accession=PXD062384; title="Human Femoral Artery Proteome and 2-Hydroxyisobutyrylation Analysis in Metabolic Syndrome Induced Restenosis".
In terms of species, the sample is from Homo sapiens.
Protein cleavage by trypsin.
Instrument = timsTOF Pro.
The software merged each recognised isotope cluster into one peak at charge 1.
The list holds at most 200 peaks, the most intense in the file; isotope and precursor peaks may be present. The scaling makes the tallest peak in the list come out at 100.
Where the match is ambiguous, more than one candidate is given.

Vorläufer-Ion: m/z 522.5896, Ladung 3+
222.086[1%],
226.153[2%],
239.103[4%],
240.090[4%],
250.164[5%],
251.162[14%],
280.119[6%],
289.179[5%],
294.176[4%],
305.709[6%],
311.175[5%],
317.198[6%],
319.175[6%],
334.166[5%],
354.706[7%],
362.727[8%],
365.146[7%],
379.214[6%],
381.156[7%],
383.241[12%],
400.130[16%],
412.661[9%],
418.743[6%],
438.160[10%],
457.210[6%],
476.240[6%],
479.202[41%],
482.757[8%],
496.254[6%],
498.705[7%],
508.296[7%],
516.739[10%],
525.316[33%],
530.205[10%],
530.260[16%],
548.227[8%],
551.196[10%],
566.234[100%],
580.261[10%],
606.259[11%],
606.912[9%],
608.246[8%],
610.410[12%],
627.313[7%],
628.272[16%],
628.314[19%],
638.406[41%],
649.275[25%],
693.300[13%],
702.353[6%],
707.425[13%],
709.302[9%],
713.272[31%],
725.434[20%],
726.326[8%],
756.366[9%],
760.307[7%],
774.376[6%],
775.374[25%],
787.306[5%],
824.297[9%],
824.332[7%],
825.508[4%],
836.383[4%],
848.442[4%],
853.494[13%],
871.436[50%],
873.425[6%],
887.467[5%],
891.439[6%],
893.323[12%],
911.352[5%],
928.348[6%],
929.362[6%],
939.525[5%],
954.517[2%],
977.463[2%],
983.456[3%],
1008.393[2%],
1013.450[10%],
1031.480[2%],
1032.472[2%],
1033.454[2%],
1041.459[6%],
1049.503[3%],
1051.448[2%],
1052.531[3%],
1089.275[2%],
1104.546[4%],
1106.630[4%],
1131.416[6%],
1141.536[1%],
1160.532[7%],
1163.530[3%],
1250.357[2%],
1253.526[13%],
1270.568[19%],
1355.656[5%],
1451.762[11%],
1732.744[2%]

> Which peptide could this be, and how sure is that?
KPIWLSQM[Oxidation]SC[Carbamidomethyl]SGR - 99%

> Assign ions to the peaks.
b2 = 226.153; y3 = 319.175; b6-NH3 2+ = 354.706; y7-NH3 2+ = 412.661; b7-NH3 2+ = 418.743; y4 = 479.202; b4-NH3 = 508.296; b4 = 525.316; y5-H2O = 548.227; y5 = 566.234; a5 = 610.410; b5 = 638.406; y6-CH4SO = 649.275; b6-H2O = 707.425; y6 = 713.272; b6 = 725.434; y7-NH3 = 824.297; b7 = 853.494; y8-NH3 = 911.352; y8 = 928.348; y9 = 1041.459; y10-CH4SO = 1163.530

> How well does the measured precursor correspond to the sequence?
The deviation from the calculated m/z of 522.5903 is -1.3 ppm.

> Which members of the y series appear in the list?
y3, y4, y5, y6, y8 and y9.

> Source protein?
CD5 antigen-like (CD5L, O43866), residues 199 to 211.

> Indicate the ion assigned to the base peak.
The signal at m/z 566.234 is annotated y5: the last 5 residues (SCSGR), charge 1+.